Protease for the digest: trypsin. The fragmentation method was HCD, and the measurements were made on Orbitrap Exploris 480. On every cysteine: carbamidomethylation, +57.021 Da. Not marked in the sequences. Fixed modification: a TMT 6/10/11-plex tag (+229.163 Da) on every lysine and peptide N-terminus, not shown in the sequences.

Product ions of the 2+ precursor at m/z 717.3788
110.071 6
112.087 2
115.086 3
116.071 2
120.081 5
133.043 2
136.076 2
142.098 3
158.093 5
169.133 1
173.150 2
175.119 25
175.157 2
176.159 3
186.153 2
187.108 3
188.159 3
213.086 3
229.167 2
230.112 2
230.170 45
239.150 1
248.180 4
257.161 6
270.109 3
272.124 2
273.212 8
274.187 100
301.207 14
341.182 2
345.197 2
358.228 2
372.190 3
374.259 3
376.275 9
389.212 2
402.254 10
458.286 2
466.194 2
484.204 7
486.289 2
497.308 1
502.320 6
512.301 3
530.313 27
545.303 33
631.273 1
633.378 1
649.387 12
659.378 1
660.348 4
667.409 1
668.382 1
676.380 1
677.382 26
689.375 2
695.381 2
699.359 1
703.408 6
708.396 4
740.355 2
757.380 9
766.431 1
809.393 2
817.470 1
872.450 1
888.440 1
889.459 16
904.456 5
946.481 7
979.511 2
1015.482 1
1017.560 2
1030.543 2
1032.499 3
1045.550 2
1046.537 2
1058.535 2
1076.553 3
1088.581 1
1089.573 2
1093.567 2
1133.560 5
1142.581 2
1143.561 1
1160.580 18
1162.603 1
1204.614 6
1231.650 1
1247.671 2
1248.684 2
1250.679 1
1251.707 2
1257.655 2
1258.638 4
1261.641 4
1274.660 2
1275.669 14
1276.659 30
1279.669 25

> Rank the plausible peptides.
ATQFPDGVDVR (very likely)

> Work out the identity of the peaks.
112.087 -> immonium R-NH3; 120.081 -> immonium F; 158.093 -> y1-NH3; 175.119 -> y1; 213.086 -> int PD; 230.112 -> int TQ; 230.170 -> whole tag; 257.161 -> y2-NH3; 270.109 -> int PDG; 272.124 -> int DGV; 273.212 -> a1; 274.187 -> y2; 301.207 -> b1; 372.190 -> y3-NH3; 374.259 -> a2; 389.212 -> y3; 402.254 -> b2; 484.204 -> int PDGVD; 502.320 -> a3; 512.301 -> b3-H2O; 530.313 -> b3; 545.303 -> y5; 649.387 -> a4; 660.348 -> b4-NH3; 677.382 -> b4; 740.355 -> y7-NH3; 757.380 -> y7; 889.459 -> b6; 904.456 -> y8; 946.481 -> b7; 1015.482 -> y9-NH3; 1017.560 -> a8; 1045.550 -> b8; 1133.560 -> y10; 1160.580 -> b9

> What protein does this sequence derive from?
Lysosomal phospholipase A and acyltransferase (PLA2G15, Q8NCC3), residues 104 to 114.